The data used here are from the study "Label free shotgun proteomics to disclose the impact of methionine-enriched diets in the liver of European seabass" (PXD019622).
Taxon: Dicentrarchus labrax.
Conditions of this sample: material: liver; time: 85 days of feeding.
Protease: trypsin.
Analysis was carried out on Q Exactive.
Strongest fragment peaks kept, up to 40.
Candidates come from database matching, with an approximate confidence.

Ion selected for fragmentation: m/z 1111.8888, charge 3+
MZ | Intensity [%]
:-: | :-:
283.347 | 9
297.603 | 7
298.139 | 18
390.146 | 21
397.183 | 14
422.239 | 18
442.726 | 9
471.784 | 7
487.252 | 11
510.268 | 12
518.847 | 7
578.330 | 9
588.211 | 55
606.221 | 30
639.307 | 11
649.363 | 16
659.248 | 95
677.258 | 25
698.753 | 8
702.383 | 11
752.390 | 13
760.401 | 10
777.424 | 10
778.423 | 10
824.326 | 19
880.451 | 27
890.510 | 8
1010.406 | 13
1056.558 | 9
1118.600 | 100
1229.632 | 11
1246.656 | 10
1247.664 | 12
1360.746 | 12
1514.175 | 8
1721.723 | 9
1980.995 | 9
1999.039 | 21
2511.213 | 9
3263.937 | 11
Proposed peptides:
#1 C[Pyro-carbamidomethyl]FVDTAFWGGVIPGNQLELQPMIQAGVAGFK | uncertain, 40%
#2 something unlisted | uncertain, 60%
Annotation:
422.24,y4+
578.33,y6+ +GV
649.36,y7+ +A
777.42,y8+ +Q
890.51,y9+ +I
1118.60,y11+ +PM
1246.66,y12+ +Q
390.15,b3+ +C[Pyro-carbamidomethyl]FV
606.22,b5+ +DT
677.26,b6+ +A
824.33,b7+ +F
1010.41,b8+ +W
760.40,y8-NH3+
1229.63,y12-NH3+
588.21,b5-H2O+
659.25,b6-H2O+
397.18,int. PGNQ
510.27,int. PGNQL
639.31,int. PGNQLE
1247.66,y12+ isotope